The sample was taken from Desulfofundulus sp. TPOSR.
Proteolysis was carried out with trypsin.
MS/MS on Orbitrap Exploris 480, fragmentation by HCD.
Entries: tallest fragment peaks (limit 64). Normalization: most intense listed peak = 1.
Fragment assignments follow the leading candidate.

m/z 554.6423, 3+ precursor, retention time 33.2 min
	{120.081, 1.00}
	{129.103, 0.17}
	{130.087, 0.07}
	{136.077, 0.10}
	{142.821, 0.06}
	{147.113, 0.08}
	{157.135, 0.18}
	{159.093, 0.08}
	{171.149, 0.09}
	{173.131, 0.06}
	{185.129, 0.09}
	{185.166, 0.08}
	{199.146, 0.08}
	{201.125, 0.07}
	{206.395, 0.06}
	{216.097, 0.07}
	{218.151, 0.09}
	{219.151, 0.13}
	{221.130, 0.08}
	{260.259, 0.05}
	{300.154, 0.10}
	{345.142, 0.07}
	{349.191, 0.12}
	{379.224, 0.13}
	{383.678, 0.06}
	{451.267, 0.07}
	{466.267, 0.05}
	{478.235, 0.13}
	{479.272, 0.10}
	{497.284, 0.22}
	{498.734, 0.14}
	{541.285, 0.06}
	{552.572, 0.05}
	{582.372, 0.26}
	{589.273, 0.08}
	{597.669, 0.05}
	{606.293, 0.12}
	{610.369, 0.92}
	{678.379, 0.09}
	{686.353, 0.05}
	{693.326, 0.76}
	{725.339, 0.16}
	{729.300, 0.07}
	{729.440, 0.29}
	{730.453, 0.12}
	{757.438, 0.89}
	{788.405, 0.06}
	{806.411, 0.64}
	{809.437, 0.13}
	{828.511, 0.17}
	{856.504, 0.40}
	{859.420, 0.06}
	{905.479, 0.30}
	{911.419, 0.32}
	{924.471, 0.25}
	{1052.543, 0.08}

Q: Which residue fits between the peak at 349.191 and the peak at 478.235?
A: gap=129.044; residue=glutamate (E); residue mass=129.043

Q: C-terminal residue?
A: Lysine, K.

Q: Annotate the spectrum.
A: [(147.113, "y1"), (218.151, "y2"), (349.191, "y3"), (478.235, "y4"), (606.293, "y5"), (693.326, "y6"), (806.411, "y7"), (905.479, "y8"), (1052.543, "y9"), (497.284, "b5"), (610.369, "b6"), (757.438, "b7"), (379.224, "b7^2"), (856.504, "b8"), (129.103, "y1-H2O"), (130.087, "y1-NH3"), (201.125, "y2-NH3"), (589.273, "y5-NH3"), (788.405, "y7-H2O"), (479.272, "b5-H2O"), (582.372, "a6"), (729.440, "a7"), (828.511, "a8"), (216.097, "int(SQ)"), (345.142, "int(SQE)"), (120.081, "F immonium")]

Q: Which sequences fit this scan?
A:
1) RVGPSLFVLSQEMAK (prob. 0.99)